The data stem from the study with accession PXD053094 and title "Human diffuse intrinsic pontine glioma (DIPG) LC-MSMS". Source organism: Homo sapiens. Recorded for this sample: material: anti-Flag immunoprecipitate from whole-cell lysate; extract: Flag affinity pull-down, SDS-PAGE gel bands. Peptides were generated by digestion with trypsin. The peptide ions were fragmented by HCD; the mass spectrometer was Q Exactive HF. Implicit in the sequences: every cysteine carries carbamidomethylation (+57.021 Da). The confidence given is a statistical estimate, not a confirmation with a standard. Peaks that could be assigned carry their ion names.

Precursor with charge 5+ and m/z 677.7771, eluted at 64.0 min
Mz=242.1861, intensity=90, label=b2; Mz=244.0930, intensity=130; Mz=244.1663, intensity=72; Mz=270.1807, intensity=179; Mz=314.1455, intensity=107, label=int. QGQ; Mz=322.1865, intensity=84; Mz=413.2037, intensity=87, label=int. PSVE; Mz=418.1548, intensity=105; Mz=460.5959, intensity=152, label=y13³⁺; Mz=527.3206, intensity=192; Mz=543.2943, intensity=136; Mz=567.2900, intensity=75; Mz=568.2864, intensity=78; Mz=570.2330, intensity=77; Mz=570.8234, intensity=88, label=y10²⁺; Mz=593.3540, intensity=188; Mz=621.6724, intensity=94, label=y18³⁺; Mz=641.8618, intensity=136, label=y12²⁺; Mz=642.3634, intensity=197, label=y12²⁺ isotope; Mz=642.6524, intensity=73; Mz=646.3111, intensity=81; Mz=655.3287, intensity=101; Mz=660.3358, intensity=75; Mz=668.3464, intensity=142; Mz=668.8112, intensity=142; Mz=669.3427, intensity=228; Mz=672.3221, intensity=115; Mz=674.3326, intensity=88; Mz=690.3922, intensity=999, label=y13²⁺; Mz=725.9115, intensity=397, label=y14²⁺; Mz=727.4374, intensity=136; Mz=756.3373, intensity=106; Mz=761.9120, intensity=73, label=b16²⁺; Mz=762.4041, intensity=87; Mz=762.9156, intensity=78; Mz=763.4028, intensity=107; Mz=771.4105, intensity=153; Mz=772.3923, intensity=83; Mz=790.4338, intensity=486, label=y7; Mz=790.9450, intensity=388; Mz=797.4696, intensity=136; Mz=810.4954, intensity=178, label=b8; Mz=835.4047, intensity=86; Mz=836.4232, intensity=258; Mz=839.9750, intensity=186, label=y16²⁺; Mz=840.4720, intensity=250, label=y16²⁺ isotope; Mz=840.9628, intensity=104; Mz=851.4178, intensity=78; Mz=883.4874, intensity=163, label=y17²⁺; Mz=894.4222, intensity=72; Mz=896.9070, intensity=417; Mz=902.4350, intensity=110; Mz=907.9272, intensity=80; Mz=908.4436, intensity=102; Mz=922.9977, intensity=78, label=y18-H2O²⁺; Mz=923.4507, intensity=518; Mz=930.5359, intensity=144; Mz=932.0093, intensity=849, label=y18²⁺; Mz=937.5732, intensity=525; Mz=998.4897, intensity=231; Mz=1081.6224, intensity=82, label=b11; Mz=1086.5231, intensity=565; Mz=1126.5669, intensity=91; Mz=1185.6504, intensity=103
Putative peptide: KILAAQGQLSAQGGAQPSVEAPAAPRPTATQLTR (confidence 90%)
Modified residues: none
Elemental formula: C145H246N46O47
Calculated monoisotopic mass: 3383.8273 Da
Precursor mass error: +6.4 ppm
Intensity explained: 40%
Organism: Homo sapiens
Neutral mass: 3383.849 Da